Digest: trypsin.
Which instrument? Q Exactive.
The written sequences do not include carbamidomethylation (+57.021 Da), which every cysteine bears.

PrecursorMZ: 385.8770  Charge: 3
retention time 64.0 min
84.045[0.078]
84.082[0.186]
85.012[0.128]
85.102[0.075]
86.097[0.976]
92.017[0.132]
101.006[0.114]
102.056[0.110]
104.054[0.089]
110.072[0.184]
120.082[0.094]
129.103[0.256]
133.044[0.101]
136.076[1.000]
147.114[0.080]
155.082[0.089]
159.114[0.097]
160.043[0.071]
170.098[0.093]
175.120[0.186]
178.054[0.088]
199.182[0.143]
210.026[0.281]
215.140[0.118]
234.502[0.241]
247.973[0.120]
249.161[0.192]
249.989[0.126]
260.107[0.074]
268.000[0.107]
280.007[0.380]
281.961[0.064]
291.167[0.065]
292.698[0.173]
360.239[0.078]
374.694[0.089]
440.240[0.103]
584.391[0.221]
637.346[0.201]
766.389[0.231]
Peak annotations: 175.120 [y1+ +R]; 360.239 [y3+ +GK]; 637.346 [y5+ +NY]; 766.389 [y6+ +E]; 440.240 [y7++ +I]; 374.694 [y6-H2O++]; 249.161 [a2+]; 84.045 [imm. E-H2O]; 84.082 [imm. K-NH3]; 86.097 [imm. L/I]; 102.056 [imm. E]; 136.076 [imm. Y]
Leading candidate: YLIENYGKR
Certainty: 99%
Other possibilities: none
Mods: none
Formula: C53H82N14O15
Calculated mass: 1154.6084 Da
Mass error: +0.7 ppm
Share of listed intensity explained: 47%
Measured neutral mass: 1154.609 Da